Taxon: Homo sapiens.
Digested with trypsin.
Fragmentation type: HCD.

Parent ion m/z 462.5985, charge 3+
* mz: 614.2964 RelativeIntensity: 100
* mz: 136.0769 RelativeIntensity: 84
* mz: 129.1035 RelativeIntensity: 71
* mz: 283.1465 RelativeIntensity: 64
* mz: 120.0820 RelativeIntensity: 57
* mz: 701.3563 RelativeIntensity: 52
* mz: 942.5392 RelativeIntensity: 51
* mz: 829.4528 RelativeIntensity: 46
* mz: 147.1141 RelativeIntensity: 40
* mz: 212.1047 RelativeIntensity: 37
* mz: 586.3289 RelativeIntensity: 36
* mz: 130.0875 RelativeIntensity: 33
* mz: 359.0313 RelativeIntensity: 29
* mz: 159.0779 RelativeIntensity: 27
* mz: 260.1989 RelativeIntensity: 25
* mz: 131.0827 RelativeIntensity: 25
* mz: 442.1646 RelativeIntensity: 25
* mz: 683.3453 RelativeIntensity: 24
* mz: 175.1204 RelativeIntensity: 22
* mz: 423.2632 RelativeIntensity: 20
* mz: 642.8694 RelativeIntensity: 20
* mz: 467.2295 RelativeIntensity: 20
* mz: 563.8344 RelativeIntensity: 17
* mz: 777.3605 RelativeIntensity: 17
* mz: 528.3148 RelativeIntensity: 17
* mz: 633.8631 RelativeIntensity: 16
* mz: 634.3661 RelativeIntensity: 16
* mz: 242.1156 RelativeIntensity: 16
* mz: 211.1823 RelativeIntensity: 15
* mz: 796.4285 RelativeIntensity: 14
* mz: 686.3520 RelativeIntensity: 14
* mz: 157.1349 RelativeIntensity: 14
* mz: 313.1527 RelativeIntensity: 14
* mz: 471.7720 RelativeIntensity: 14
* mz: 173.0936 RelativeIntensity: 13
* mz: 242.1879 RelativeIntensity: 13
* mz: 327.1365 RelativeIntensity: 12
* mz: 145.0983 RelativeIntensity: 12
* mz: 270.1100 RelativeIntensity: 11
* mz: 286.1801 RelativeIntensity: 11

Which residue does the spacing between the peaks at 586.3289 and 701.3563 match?
The two peaks differ by 115.0274; this matches aspartate (D), residue mass 115.0269.

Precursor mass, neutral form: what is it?
Subtract 1.00728 from the m/z and multiply the result by 3: 1384.774 Da.

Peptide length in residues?
Number of residues: 12.

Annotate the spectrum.
147.1141 y1
260.1989 y2
423.2632 y3
586.3289 y4
701.3563 y5
829.4528 y6
942.5392 y7
471.7720 y7++
528.3148 y8++
563.8344 y9++
642.8694 y11++
159.0779 b2
129.1035 y1-H2O
130.0875 y1-NH3
242.1879 y2-H2O
683.3453 y5-H2O
633.8631 y11-H2O++
242.1156 b3-H2O
313.1527 b4-H2O
131.0827 a2
145.0983 internal-TA-CO
173.0936 internal-TA
286.1801 internal-TAI
327.1365 internal-YY
442.1646 internal-DYY
136.0769 immonium Y
634.3661 y11-H2O++ isotope

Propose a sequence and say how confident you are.
1) TGTAILKDYYLK - 0.99

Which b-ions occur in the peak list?
b2.

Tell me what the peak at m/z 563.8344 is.
The ion at m/z 563.8344 is y9++, corresponding to the last 9 residues (AILKDYYLK), charge 2+.

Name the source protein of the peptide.
Zinc fingers and homeoboxes protein 1 (ZHX1, Q9UKY1), residues 780 to 791.